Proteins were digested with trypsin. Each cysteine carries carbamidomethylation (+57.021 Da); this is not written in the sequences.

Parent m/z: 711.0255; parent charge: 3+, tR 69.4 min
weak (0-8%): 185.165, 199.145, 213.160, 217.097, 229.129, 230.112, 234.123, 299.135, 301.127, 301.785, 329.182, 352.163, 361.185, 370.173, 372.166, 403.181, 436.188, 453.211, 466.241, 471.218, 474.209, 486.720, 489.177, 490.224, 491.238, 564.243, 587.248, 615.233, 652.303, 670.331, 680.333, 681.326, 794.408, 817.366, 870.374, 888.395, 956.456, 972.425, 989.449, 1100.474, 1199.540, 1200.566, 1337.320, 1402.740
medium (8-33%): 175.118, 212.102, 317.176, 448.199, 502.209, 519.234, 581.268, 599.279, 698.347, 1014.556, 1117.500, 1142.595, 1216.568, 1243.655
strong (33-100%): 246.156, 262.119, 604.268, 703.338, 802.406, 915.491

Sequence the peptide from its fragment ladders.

The 3+ precursor ion, m/z 711.0255, has neutral mass 2130.055 Da.

The y ions, taken from the C-terminus, build up from water plus a proton (19.018):
y1 175.118: +156.100 = R
y2 246.156: +71.038 = A
y3 361.185: +115.029 = D
y4 490.224: +129.039 = E
y5 604.268: +114.044 = N
y6 703.338: +99.070 = V
y7 802.406: +99.068 = V
y8 915.491: +113.085 = L/I
y9 1014.556: +99.065 = V
y10 1142.595: +128.039 = Q
y11 1243.655: +101.060 = T
From the last y ion to the whole peptide (MH+): 887.41 = a gap, not read here

b series read N-terminus first; origin at a proton (1.007):
b2 262.119: +261.112 = a gap, perhaps F + N
b3 448.199: +186.080 = W
b4 519.234: +71.035 = A
b 817.366: +298.132 = a gap, not read here
b 888.395: +71.029 = A
b 989.449: +101.054 = T
b 1117.500: +128.051 = Q
b 1216.568: +99.068 = V

That gives [261.112 Da]WA[298.132 Da]ATQVLVVNEDAR; these steps do not settle the rest. Read L as L or I.

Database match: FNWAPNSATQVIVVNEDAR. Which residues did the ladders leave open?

Gap 261.112 -> FN (261.111)
Gap 298.132 -> PNS (298.128)
Peptide mass: 2130.049 Da (calculated).

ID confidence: 99%
Fragment annotation:
175.118 → y1
185.165 → int. VI-CO
199.145 → int. VV
212.102 → int. PN
213.160 → int. VI
229.129 → y2-NH3
230.112 → int. TQ
234.123 → a2
246.156 → y2
262.119 → b2
299.135 → int. PNS
301.127 → int. NW
329.182 → int. TQV
361.185 → y3
370.173 → int. APNS
372.166 → int. NWA
448.199 → b3
471.218 → int. PNSAT
490.224 → y4
491.238 → a4
502.209 → b4-NH3
519.234 → b4
587.248 → y5-NH3
599.279 → int. PNSATQ
604.268 → y5
703.338 → y6
802.406 → y7
817.366 → b7
870.374 → b8-H2O
888.395 → b8
915.491 → y8
972.425 → b9-NH3
989.449 → b9
1014.556 → y9
1100.474 → b10-NH3
1117.500 → b10
1142.595 → y10
1199.540 → b11-NH3
1216.568 → b11
1243.655 → y11